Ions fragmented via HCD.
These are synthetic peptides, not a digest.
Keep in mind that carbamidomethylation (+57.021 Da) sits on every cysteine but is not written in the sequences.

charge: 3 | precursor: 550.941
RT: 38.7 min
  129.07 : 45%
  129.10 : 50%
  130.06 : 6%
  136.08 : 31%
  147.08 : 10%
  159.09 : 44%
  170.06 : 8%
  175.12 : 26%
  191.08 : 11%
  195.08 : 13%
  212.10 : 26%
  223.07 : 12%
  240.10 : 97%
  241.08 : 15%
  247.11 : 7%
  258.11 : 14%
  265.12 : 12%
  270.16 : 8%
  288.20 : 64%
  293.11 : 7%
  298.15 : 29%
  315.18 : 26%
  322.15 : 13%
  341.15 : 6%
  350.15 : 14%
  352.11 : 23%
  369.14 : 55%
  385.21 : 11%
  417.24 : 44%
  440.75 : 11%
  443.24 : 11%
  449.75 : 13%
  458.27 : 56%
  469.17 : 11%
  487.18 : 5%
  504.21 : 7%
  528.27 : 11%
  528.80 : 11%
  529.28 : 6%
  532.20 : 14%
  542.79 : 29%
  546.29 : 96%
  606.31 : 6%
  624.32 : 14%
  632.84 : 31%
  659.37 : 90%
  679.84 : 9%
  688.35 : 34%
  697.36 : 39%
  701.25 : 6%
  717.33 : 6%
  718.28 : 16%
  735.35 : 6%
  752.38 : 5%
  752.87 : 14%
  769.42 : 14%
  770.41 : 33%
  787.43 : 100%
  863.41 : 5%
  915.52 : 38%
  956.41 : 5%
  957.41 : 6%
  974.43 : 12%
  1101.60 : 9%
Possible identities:
1) EQEYWKQLEEIR - almost certain, 99%
PTMs: none
Monoisotopic mass: 1649.8049 Da
Neutral mass: 1649.801 Da
Marked peaks: y1 175.12, y2 288.20, y3 417.24, y4 546.29, y5 659.37, y6 787.43, y7 915.52, y7++ 458.27, y8 1101.60, y9++ 632.84, y10++ 697.36, b2 258.11, y4-H2O 528.27, y6-H2O 769.42, y6-NH3 770.41, y6-H2O++ 385.21, y7-NH3++ 449.75, y8-NH3++ 542.79, y9-NH3++ 624.32, y10-H2O++ 688.35, y11-H2O++ 752.38, y11-NH3++ 752.87, b2-H2O 240.10, b2-NH3 241.08, b3-H2O 369.14, b4-H2O 532.20, b5-H2O 718.28, b7-H2O 974.43, EY-CO internal 265.12, EY internal 293.11, WK internal 315.18, YW-CO internal 322.15, YW internal 350.15, WKQ internal 443.24, YWKQ internal 606.31, imm. Y 136.08, imm. W 159.09